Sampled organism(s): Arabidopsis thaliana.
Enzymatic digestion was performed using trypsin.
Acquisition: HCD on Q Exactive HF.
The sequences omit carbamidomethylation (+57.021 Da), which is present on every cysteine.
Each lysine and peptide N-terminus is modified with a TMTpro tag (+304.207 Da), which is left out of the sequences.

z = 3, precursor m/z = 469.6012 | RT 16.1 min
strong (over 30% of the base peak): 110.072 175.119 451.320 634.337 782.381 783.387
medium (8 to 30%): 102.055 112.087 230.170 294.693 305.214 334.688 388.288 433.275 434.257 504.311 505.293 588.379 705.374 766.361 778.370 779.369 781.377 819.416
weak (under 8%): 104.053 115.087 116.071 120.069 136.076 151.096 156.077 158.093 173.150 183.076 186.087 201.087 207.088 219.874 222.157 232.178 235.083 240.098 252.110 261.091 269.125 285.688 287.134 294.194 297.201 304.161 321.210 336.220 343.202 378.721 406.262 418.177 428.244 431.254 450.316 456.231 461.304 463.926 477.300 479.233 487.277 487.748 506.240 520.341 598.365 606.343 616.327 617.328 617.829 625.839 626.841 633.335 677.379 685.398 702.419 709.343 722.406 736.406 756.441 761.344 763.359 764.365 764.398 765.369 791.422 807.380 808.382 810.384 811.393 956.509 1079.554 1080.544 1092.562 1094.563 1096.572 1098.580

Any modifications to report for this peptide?
No, none to report.

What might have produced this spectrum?
EAEANHK
Conf.: 99%
Runners-up: none in contention

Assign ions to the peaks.
451.320  y1
588.379  y2
294.693  y2 2+
702.419  y3
487.277  y6 2+
434.257  b1
505.293  b2
634.337  b3
705.374  b4
819.416  b5
685.398  y3-NH3
343.202  y3-NH3 2+
378.721  y4-NH3 2+
956.509  y6-NH3
616.327  b3-H2O
406.262  a1
477.300  a2
606.343  a3
677.379  a4
791.422  a5
463.926  parent-NH3 3+
158.093  int. AN-CO
183.076  int. AE-H2O
186.087  int. AN
201.087  int. AE
252.110  int. NH
102.055  E immonium
110.072  H immonium
305.214  cleaved tag

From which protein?
Large ribosomal subunit protein uL30m (At5g55140, A0A178U792), residues 82 to 88.

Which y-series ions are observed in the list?
y1, y2, y3 and y6.